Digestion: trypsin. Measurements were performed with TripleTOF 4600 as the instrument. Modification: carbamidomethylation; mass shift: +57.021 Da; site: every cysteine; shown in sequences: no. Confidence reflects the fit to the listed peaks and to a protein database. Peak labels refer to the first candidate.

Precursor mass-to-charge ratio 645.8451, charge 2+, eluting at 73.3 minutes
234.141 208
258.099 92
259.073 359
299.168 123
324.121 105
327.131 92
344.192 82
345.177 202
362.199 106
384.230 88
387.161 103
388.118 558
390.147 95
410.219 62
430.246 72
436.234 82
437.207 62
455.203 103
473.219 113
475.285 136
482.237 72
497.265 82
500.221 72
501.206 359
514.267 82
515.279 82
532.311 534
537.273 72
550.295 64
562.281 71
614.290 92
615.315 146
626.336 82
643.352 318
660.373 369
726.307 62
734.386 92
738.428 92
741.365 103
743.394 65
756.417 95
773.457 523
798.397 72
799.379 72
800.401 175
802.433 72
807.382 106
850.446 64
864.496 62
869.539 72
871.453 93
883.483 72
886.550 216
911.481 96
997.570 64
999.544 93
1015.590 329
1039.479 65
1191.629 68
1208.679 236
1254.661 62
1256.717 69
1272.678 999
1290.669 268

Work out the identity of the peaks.
234.141	y2+ +SK
362.199	y3+ +Q
475.285	y4+ +L
532.311	y5+ +G
660.373	y6+ +Q
773.457	y7+ +L
886.550	y8+ +L
1015.590	y9+ +E
344.192	y3-H2O+
345.177	y3-NH3+
515.279	y5-NH3+
643.352	y6-NH3+
756.417	y7-NH3+
997.570	y9-H2O+
259.073	b2-NH3+
388.118	b3-NH3+
500.221	b4-H2O+
501.206	b4-NH3+
614.290	b5-NH3+
741.365	b6-H2O+
798.397	b7-H2O+
799.379	b7-NH3+
911.481	b8-H2O+

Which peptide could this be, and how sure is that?
QM(+15.99)ELLQGLQSK - secure